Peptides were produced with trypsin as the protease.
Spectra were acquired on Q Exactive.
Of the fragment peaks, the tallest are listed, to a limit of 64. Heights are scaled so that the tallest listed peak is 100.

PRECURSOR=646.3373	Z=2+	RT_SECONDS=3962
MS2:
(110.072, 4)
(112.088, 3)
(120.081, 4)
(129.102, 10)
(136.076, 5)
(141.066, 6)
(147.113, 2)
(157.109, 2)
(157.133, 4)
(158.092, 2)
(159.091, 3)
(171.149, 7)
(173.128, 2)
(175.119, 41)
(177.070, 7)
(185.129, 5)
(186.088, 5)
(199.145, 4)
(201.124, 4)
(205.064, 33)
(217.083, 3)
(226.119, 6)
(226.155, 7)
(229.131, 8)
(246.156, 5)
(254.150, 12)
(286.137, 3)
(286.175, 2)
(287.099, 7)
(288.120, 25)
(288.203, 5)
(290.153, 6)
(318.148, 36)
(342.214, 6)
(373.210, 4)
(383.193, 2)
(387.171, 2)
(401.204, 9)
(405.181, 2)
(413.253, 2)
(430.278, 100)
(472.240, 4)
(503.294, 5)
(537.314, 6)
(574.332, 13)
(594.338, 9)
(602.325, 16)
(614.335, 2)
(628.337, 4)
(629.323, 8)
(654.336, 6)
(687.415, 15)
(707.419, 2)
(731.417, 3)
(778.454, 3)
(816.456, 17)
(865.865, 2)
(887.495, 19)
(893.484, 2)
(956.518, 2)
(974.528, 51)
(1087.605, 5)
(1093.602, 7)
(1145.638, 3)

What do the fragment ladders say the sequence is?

Given a precursor m/z of 646.3373 and a charge of 2+, the neutral mass equals 1290.660 Da.

y series (read from the C-terminus; start 19.018, water plus a proton):
y1 175.119: +156.101 = R
y2 288.203: +113.084 = L/I
y4 503.294: +215.091 = a gap that could be N + T, or Q + S
y5 574.332: +71.038 = A
y6 687.415: +113.083 = L/I
y7 816.456: +129.041 = E
y8 887.495: +71.039 = A
y9 974.528: +87.033 = S
y10 1087.605: +113.077 = L/I
Taking the last y ion from MH+ leaves 204.06 = a gap that could be G + M(+15.99)

Beginning at a proton (1.007), read the b ions from the N-terminus:
b2 205.064: +204.057 = a gap that could be G + M(+15.99)
b3 318.148: +113.084 = L/I
b4 405.181: +87.033 = S

These steps get as far as [gap 204.057]LSAELA[gap 215.091]LR, leaving the gaps open. Each L may be isoleucine.

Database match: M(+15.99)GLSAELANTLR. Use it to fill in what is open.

M(+15.99)G weighs 204.057, for the gap of 204.057.
NT weighs 215.091, for the gap of 215.091.
Whole peptide: calculated 1290.660 Da, measured 1290.660.

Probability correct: 0.99
Peak assignments: 175.119 [y1+], 288.203 [y2+], 503.294 [y4+], 574.332 [y5+], 687.415 [y6+], 816.456 [y7+], 887.495 [y8+], 974.528 [y9+], 1087.605 [y10+], 205.064 [b2+], 318.148 [b3+], 405.181 [b4+], 157.109 [y1-H2O+], 158.092 [y1-NH3+], 956.518 [y9-H2O+], 141.066 [b2-CH4SO+], 254.150 [b3-CH4SO+], 387.171 [b4-H2O+], 177.070 [a2+], 290.153 [a3+], 614.335 [prec-CH4SO++], 157.133 [LA-CO internal], 173.128 [LS-CO internal], 185.129 [LA internal], 186.088 [AN internal], 201.124 [LS internal], 288.120 [SAE internal], 401.204 [LSAE internal], 112.088 [Imm-R-NH3]